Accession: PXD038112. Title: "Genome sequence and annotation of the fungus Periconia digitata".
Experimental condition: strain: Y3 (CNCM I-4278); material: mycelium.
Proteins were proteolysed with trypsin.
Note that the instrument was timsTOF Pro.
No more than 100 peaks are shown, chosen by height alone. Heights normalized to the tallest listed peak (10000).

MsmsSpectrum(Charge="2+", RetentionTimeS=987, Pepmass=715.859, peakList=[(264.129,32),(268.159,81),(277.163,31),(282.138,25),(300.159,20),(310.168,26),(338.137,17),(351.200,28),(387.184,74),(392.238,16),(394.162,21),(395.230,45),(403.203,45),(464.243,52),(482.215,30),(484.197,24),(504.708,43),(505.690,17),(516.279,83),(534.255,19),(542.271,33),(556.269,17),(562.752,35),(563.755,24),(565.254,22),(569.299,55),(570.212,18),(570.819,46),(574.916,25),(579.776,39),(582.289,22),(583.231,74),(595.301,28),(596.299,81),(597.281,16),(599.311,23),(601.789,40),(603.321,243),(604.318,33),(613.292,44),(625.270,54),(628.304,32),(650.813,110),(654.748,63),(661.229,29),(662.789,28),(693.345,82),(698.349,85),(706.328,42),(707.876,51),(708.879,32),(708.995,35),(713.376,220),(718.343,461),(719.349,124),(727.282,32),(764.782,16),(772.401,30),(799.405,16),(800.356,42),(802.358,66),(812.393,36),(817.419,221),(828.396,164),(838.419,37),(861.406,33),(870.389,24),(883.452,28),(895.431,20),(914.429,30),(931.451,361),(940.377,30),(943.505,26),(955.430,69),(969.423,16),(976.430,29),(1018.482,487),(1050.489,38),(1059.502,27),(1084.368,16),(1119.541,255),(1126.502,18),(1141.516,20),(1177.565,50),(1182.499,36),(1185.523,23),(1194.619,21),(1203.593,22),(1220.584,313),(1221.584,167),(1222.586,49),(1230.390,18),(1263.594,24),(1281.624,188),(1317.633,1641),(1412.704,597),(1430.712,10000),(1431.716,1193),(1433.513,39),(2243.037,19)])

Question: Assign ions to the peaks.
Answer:
  403.20 y3 +NNR
  516.28 y4 +I
  603.32 y5 +S
  718.34 y6 +D
  817.42 y7 +V
  931.45 y8 +N
  1018.48 y9 +S
  1119.54 y10 +T
  1220.58 y11 +T
  1317.63 y12 +P
  713.38 b7
  828.40 b8 +D
  799.41 y7-H2O
  914.43 y8-NH3
  601.79 y11-H2O(2+)
  650.81 y12-NH3(2+)
  395.23 b4-H2O
  596.30 b6-H2O
  597.28 b6-NH3
  1430.71 p
  387.18 PTTS internal
  719.35 y6 iso1
  1221.58 y11 iso1
  1222.59 y11 iso2
  1431.72 p iso1

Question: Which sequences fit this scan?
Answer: LPTTSNVDSINNR
Probability: 0.99
Competing matches: nothing close

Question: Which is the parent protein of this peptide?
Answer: Uncharacterized protein (PDIGIT_LOCUS15464, A0A9W4XS50), residues 131 to 143.

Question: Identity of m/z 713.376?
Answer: The peak at m/z 713.376 comes from b7, that is, the first 7 residues (LPTTSNV), charge 1+.